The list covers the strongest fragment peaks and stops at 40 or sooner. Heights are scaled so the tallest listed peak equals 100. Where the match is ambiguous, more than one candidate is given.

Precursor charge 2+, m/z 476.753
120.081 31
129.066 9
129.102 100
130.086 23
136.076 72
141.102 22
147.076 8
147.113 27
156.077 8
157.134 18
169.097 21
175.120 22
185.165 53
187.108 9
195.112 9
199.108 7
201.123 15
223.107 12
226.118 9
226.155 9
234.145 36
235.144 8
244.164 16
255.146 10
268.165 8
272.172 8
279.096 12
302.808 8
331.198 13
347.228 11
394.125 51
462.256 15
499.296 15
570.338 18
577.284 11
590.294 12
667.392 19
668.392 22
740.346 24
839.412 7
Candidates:
- IVYDDLSK | very high
PTMs: none | Intensity explained: 53% | Backbone bonds with an ion: 7 of 7 | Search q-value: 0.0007
Assigned peaks: 147.113 [y1 +K] | 234.145 [y2 +S] | 347.228 [y3 +L] | 462.256 [y4 +D] | 577.284 [y5 +D] | 740.346 [y6 +Y] | 839.412 [y7 +V] | 129.102 [y1-H2O] | 130.086 [y1-NH3] | 185.165 [a2] | 394.125 [int. YDD] | 136.076 [immonium Y]

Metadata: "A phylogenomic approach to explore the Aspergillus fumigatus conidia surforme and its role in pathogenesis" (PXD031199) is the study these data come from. Conditions of this sample: material: conidial surface peptides (trypsin shaving); medium: potato dextrose agar. The digestion used trypsin. Instrument for these spectra: Q Exactive HF.